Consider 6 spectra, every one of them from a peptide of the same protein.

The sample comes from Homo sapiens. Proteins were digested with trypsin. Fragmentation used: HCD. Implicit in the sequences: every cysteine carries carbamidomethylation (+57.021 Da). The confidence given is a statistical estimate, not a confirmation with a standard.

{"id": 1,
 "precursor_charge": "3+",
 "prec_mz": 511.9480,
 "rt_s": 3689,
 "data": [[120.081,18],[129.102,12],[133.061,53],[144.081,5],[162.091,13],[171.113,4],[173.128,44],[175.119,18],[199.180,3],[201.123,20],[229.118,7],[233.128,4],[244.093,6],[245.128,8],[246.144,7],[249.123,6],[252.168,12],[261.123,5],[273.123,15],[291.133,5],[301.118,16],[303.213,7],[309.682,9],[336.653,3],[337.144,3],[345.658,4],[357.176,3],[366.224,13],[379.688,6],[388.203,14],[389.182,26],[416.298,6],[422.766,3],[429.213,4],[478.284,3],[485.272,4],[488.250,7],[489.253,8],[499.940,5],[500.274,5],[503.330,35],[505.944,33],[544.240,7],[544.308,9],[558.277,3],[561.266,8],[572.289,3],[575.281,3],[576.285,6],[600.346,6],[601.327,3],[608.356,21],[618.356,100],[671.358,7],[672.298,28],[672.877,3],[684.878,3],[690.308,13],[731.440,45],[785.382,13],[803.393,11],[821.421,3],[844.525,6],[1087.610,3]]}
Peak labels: 175.12 = y1 +R, 303.21 = y2 +K, 416.30 = y3 +L, 503.33 = y4 +S, 252.17 = y4++, 618.36 = y5 +D, 309.68 = y5++, 731.44 = y6 +I, 366.22 = y6++, 844.53 = y7 +I, 422.77 = y7++, 1087.61 = y9 +DQ, 544.31 = y9++, 608.36 = y10++ +K, 672.88 = y11++ +E, 690.31 = b5, 345.66 = b5++, 803.39 = b6 +I, 600.35 = y5-H2O, 601.33 = y5-NH3, 478.28 = y8-NH3++, 301.12 = b2-H2O, 429.21 = b3-H2O, 544.24 = b4-H2O, 672.30 = b5-H2O, 336.65 = b5-H2O++, 337.14 = b5-NH3++, 785.38 = b6-H2O, 671.36 = b11-H2O++, 162.09 = a1, 291.13 = a2, 505.94 = p-H2O+++, 173.13 = SL-CO internal, 201.12 = SL internal, 229.12 = ID internal, 244.09 = DQ internal, 357.18 = DQI internal, 485.27 = KDQI internal, 120.08 = immonium F
First choice: (ac)-FEKDQIIDSLKR (99%)

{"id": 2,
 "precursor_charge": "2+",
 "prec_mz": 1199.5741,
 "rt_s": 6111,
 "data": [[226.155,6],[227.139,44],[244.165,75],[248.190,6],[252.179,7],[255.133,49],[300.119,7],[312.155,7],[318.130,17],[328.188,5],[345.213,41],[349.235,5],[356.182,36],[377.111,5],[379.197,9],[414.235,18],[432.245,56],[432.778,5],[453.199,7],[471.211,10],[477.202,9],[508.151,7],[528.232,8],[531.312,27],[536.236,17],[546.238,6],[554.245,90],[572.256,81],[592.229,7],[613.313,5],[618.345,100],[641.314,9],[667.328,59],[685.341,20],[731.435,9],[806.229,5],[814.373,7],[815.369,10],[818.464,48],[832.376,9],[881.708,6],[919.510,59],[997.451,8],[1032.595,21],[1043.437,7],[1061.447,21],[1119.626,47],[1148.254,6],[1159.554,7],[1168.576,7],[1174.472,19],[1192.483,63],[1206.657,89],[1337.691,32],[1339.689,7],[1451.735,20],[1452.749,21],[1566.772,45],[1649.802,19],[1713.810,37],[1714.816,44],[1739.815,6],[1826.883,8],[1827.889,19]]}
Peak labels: 244.17 = y2 +PK, 345.21 = y3 +T, 432.25 = y4 +S, 531.31 = y5 +V, 618.35 = y6 +S, 731.44 = y7 +L, 818.46 = y8 +S, 919.51 = y9 +T, 1032.60 = y10 +L, 1119.63 = y11 +S, 1206.66 = y12 +S, 1337.69 = y13 +M, 1451.74 = y14 +N, 1566.77 = y15 +D, 832.38 = b7, 1061.45 = b9 +DN, 1192.48 = b10 +M, 226.16 = y2-H2O, 227.14 = y2-NH3, 328.19 = y3-NH3, 414.24 = y4-H2O, 814.37 = b7-H2O, 1043.44 = b9-H2O, 1174.47 = b10-H2O, 300.12 = TDT-H2O internal, 318.13 = TDT internal, 1452.75 = y14 iso1
First choice: (ac)-DLTDTLMDNMSSLTSLSVSTPK (99%)

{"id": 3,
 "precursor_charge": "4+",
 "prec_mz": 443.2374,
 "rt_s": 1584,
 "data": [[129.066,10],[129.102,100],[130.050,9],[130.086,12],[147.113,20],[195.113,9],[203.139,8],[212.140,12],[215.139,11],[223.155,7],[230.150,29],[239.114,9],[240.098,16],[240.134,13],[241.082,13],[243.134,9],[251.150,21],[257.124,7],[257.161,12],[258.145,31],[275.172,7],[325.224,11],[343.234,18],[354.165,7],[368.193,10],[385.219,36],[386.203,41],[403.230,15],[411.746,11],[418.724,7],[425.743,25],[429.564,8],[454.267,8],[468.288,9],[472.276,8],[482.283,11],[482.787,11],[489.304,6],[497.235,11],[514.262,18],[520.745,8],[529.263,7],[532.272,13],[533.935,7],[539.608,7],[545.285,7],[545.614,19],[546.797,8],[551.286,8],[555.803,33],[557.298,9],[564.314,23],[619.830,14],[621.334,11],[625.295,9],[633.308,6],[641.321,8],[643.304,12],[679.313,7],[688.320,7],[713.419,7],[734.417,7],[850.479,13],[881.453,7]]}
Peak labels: 147.11 = y1 +K, 275.17 = y2 +Q, 403.23 = y3 +Q, 532.27 = y4 +E, 529.26 = y8++, 514.26 = y12+++, 230.15 = b2 +TK, 343.23 = b3 +L, 472.28 = b4 +E, 713.42 = b6 +QL, 850.48 = b7 +H, 425.74 = b7++, 482.28 = b8++ +I, 555.80 = b9++ +M(ox), 619.83 = b10++ +Q, 129.10 = y1-H2O, 130.09 = y1-NH3, 257.16 = y2-H2O, 258.15 = y2-NH3, 385.22 = y3-H2O, 386.20 = y3-NH3, 643.30 = y5-NH3, 520.75 = y8-NH3++, 641.32 = y10-NH3++, 212.14 = b2-H2O, 325.22 = b3-H2O, 454.27 = b4-H2O, 546.80 = b9-H2O++, 215.14 = LE-CO internal, 223.16 = LH-CO internal, 243.13 = LE internal, 251.15 = LH internal, 257.12 = QQ internal, 482.79 = b8++ iso1
First choice: TKLEQLHIM(ox)QEQQK (99%)

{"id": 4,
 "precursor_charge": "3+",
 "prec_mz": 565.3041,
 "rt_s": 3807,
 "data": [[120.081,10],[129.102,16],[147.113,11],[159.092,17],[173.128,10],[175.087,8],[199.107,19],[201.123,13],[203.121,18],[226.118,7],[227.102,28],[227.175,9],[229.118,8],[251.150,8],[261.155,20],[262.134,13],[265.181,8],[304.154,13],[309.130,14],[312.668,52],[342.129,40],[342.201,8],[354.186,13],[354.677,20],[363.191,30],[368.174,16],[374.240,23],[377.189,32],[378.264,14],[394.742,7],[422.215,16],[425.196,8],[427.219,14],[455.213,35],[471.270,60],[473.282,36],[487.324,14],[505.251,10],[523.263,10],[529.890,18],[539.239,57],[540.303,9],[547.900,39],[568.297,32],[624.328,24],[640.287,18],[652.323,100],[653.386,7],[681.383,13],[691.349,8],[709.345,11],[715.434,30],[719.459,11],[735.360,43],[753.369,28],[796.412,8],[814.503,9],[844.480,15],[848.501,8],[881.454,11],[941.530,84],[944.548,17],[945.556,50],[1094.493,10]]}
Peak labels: 147.11 = y1 +K, 261.16 = y2 +N, 374.24 = y3 +L, 487.32 = y4 +I, 715.43 = y6 +N(deam)I, 844.48 = y7 +E, 941.53 = y8 +P, 471.27 = y8++, 368.17 = b3 +MVH, 425.20 = b4 +G, 539.24 = b5 +N, 652.32 = b6 +I, 753.37 = b7 +T, 377.19 = b7++, 1094.49 = b10 +PEN(deam), 129.10 = y1-H2O, 735.36 = b7-H2O, 203.12 = a2, 624.33 = a6, 199.11 = TP internal, 201.12 = N(deam)I-CO internal, 227.10 = PE internal, 227.18 = II internal, 229.12 = N(deam)I internal, 309.13 = HGN internal, 342.13 = PEN(deam) internal, 342.20 = N(deam)II internal, 422.22 = HGNI internal, 455.21 = PEN(deam)I internal, 568.30 = PEN(deam)II internal, 681.38 = PEN(deam)IIL internal
First choice: MVHGNITPEN(deam)IILNK (99%)

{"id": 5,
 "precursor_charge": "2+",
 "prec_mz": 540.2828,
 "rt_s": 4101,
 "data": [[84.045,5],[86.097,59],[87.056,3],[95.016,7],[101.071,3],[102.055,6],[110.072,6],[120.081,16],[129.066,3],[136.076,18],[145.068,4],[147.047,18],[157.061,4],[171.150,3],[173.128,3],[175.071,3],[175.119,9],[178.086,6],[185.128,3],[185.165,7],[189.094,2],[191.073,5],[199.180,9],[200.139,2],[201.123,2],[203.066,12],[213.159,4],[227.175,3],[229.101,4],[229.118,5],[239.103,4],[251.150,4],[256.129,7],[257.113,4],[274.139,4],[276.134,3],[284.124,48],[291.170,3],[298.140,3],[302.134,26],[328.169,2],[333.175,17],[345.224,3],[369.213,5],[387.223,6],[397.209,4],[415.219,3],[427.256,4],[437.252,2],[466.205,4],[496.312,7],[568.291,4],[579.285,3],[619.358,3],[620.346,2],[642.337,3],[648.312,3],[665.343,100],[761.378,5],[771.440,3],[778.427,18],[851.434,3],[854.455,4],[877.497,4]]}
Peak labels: 175.12 = y1 +R, 437.25 = y3 +VY, 568.29 = y4 +M, 665.34 = y5 +P, 333.18 = y5++, 778.43 = y6 +L, 877.50 = y7 +V, 203.07 = b2 +N(deam)S, 302.13 = b3 +V, 415.22 = b4 +L, 276.13 = y4-NH3++, 648.31 = y5-NH3, 284.12 = b3-H2O, 397.21 = b4-H2O, 175.07 = a2, 274.14 = a3, 387.22 = a4, 185.17 = VL-CO internal, 213.16 = VL internal, 229.10 = PM internal, 328.17 = PMV internal, 86.10 = immonium L/I, 136.08 = immonium Y
First choice: N(deam)SVLPMVYR (99%)

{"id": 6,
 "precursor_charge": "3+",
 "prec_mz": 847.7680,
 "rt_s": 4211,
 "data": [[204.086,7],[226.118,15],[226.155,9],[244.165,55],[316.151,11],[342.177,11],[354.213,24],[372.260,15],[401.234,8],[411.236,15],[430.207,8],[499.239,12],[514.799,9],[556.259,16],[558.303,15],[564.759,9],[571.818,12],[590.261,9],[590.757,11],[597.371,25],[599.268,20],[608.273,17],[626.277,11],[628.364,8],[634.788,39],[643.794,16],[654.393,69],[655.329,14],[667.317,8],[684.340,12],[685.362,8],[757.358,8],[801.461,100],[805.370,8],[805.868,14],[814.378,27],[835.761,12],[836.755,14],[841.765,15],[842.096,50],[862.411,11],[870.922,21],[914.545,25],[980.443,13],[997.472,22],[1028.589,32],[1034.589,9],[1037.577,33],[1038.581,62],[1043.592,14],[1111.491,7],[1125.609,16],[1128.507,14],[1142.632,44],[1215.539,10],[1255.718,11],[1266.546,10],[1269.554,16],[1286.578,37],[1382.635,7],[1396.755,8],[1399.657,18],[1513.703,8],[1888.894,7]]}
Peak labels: 244.17 = y2 +PK, 372.26 = y3 +K, 597.37 = y5 +PQ, 654.39 = y6 +G, 801.46 = y7 +F, 401.23 = y7++, 914.55 = y8 +L, 1028.59 = y9 +N, 514.80 = y9++, 1142.63 = y10 +N, 571.82 = y10++, 1255.72 = y11 +L, 628.36 = y11++, 684.34 = b5, 997.47 = b8 +PTD, 499.24 = b8++, 1128.51 = b9 +M, 564.76 = b9++, 1215.54 = b10 +S, 608.27 = b10++, 1286.58 = b11 +A, 643.79 = b11++, 1399.66 = b12 +L, 1513.70 = b13 +N, 757.36 = b13++, 814.38 = b14++ +N, 870.92 = b15++ +L, 226.16 = y2-H2O, 1125.61 = y10-NH3, 1396.76 = y13-NH3, 667.32 = b5-NH3, 980.44 = b8-NH3, 1111.49 = b9-NH3, 599.27 = b10-H2O++, 1269.55 = b11-NH3, 634.79 = b11-H2O++, 1382.64 = b12-NH3, 805.37 = b14-H2O++, 805.87 = b14-NH3++, 862.41 = b15-NH3++, 841.77 = p-H2O+++, 842.10 = p-NH3+++, 226.12 = PQ internal, 342.18 = LNN internal, 354.21 = PQK internal, 411.24 = GPQK internal, 430.21 = FGPQ internal
First choice: (ac)-QTQQRPTDMSALNNLFGPQKPK (99%)

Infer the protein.
SCY1-like protein 2 (SCYL2, Q6P3W7).

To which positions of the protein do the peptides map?
FEKDQIIDSLKR (77-88), MVHGNITPENIILNK (174-188), NSVLPMVYR (447-455), TKLEQLHIMQEQQK (608-621), DLTDTLMDNMSSLTSLSVSTPK (718-739), QTQQRPTDMSALNNLFGPQKPK (829-850).

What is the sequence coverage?
Sequence coverage is 10% (94 of 929 residues).